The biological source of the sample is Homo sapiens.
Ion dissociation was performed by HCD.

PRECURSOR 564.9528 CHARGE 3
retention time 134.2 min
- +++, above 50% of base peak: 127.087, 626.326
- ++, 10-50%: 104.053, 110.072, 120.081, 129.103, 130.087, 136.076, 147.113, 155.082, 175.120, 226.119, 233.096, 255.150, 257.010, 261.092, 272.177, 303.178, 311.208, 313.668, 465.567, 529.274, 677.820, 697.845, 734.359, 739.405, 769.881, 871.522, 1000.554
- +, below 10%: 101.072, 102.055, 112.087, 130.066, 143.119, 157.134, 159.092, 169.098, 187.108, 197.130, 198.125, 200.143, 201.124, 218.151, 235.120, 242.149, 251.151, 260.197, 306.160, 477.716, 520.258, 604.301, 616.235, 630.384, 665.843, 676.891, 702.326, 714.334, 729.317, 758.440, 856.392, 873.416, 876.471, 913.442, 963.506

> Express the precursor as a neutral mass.
1691.837 Da, which is the difference m/z − 1.00728 multiplied by 3.

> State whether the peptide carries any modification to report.
No, none to report.

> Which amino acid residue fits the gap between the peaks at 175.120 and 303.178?
The gap comes to 128.058. The residue that fits is glutamine (Q), residue mass 128.059.

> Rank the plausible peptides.
GPALEDFSHLPPEQR
Reliability: 0.99

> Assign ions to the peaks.
101.07 immonium Q
102.06 immonium E
110.07 immonium H
112.09 immonium R-17
120.08 immonium F
127.09 a2
155.08 b2
169.10 int PA
175.12 y1
198.13 a3
226.12 b3
251.15 int HL
303.18 y2
313.67 y5^2
477.72 b9^2
529.27 y4
604.30 y10-18^2
626.33 y5
677.82 y11^2
734.36 y12^2
739.41 y6
769.88 y13^2
876.47 y7
963.51 y8

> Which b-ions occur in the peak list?
b2, b3 and b9.

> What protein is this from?
Formin-binding protein 1-like (FNBP1L, Q5T0N5), residues 389 to 403.